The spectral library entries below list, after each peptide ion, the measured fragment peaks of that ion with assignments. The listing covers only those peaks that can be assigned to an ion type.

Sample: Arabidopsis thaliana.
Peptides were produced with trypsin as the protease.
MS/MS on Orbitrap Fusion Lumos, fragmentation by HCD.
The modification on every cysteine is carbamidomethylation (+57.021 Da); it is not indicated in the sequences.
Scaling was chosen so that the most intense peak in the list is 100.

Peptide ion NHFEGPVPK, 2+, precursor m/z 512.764
110.071=3 imm H
129.102=9 y1-H2O
130.086=1 y1-NH3
147.113=7 y1
224.114=5 a2
226.154=18 y2-H2O
227.139=1 y2-NH3
235.082=21 b2-NH3
244.165=100 y2
252.109=46 b2
285.134=2 internal-HF
341.650=2 b6 2+
381.166=2 b3-H2O
382.150=4 b3-NH3
399.177=14 b3
440.287=1 y4
455.742=20 y8 2+
497.307=11 y5
503.758=3 parent-H2O 2+
504.250=32 parent-NH3 2+
528.219=12 b4
568.214=3 b5-NH3
585.241=13 b5
608.337=1 y6-H2O
626.349=12 y6
665.268=1 b6-NH3
682.293=3 b6
753.366=12 a7
763.350=2 b7-H2O
764.336=11 b7-NH3
773.417=47 y7
781.361=42 b7
How sure: 99%

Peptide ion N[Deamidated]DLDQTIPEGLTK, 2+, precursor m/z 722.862
147.113=2 y1
201.123=2 internal-DL-CO
203.066=2 a2
229.118=3 internal-DL
231.061=15 b2
244.093=2 internal-DQ
248.160=6 y2
284.124=2 internal-PEG
316.150=5 a3
326.135=1 b3-H2O
327.130=2 internal-DQT-H2O
344.145=7 b3
345.143=2 internal-DQT
357.177=3 internal-LDQ
361.244=1 y3
397.208=4 internal-IPEG
418.266=8 y4
431.177=1 a4
441.162=4 b4-H2O
458.225=2 internal-LDQT
459.172=13 b4
484.774=2 y9-H2O 2+
498.256=3 internal-PEGLT
547.309=2 y5
569.220=2 b5-H2O
570.206=2 b5-NH3
587.231=4 b5
626.351=4 y6-H2O
644.361=100 y6
670.268=12 b6-H2O
688.279=6 b6
713.857=2 parent-H2O 2+
757.445=20 y7
773.363=1 a7
783.352=11 b7-H2O
801.363=3 b7
858.493=24 y8
968.541=2 y9-H2O
969.527=7 y9-NH3
986.552=10 y9
1083.568=1 y10-H2O
1084.557=2 y10-NH3
1101.578=15 y10
1214.662=1 y11
How sure: 99%